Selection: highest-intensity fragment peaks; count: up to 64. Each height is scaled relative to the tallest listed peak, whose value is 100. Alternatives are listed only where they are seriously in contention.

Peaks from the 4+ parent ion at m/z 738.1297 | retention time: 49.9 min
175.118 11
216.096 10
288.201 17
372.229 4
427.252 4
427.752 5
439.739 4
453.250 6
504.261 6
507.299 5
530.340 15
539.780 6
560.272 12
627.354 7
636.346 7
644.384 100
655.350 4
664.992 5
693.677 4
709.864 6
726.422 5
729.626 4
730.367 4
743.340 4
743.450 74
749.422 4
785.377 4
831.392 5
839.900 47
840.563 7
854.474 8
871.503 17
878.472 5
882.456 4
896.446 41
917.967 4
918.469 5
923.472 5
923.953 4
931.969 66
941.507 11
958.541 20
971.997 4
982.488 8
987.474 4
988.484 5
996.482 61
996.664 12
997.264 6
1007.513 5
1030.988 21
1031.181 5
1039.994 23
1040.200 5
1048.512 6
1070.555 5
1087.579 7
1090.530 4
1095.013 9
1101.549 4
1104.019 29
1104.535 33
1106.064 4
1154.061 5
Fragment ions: y1 +R at 175.12 | y2 +L at 288.20 | y3 +K[+114.0429] at 530.34 | y4 +N at 644.38 | y5 +V at 743.45 | y5²⁺ at 372.23 | y6 +Q at 871.50 | y7 +S at 958.54 | y8 +E at 1087.58 | y16²⁺ at 972.00 | b4 at 507.30 | b5 +E at 636.35 | b6 +L at 749.42 | b7 +E at 878.47 | b7²⁺ at 439.74 | b8 +E at 1007.51 | b8²⁺ at 504.26 | b9²⁺ +A at 539.78 | b14²⁺ at 839.90 | b14³⁺ at 560.27 | b15²⁺ +I at 896.45 | b16²⁺ +A at 931.97 | b17²⁺ +E at 996.48 | b18²⁺ +S at 1039.99 | b18³⁺ at 693.68 | b19²⁺ +Q at 1104.02 | y4-NH3 at 627.35 | y5-NH3 at 726.42 | y6-NH3 at 854.47 | y6-NH3²⁺ at 427.75 | y7-NH3 at 941.51 | y8-NH3 at 1070.56 | b14-NH3²⁺ at 831.39 | b17-H2O²⁺ at 987.47 | b18-H2O²⁺ at 1030.99 | b19-H2O²⁺ at 1095.01 | int(SQ) at 216.10
Top candidate: KIQHELEEAEERADIAESQVNK[+114.0429]LR, probability 50%; KLQHELEEAEERADIAESQVNK[+114.0429]LR, probability 50%
The sequence fits with Ile and with Leu.

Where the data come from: The biological source of the sample is Mus musculus. Conditions of this sample: material: tibialis anterior muscle (pooled); extract: diGly (K-ε-GG) ubiquitin remnant peptide enrichment. Digestion: trypsin. The spectra come from Orbitrap Fusion Lumos, and fragmentation was by HCD.